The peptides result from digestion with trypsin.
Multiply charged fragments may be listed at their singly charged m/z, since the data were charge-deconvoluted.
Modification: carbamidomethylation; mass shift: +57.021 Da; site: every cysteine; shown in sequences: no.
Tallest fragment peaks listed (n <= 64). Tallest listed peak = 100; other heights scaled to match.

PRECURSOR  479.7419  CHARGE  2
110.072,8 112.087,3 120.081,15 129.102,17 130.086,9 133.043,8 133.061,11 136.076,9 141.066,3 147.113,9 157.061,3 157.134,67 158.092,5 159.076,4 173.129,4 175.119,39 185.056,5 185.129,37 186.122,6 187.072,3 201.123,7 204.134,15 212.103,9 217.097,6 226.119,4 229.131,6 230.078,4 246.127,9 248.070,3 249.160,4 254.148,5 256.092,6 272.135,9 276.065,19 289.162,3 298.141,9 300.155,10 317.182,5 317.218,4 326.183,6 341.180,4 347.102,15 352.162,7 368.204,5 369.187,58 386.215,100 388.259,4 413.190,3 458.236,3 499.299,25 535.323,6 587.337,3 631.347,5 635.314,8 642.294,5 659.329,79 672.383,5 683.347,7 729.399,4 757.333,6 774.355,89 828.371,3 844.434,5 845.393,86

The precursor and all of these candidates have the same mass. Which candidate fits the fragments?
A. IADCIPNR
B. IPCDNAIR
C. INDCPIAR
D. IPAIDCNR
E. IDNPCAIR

Choice A (IADCIPNR). The b and y ions that match come to 9 for A, 2 for B, 2 for C, 3 for D and 2 for E.

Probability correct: 99%
Ion assignments:
mz,ion
386.215,y3
774.355,y6
845.393,y7
659.329,y5
157.134,a2
369.187,y3-NH3
175.119,y1
185.129,b2
499.299,y4
276.065,internal DC
347.102,internal ADC
300.155,b3
272.135,y2-NH3
212.103,internal PN
133.043,imm C(cam)
757.333,y6-NH3
158.092,y1-NH3
368.204,y3-H2O
159.076,internal AD-CO
289.162,y2
187.072,internal AD
112.087,imm R-NH3
248.070,internal DC-CO
828.371,y7-NH3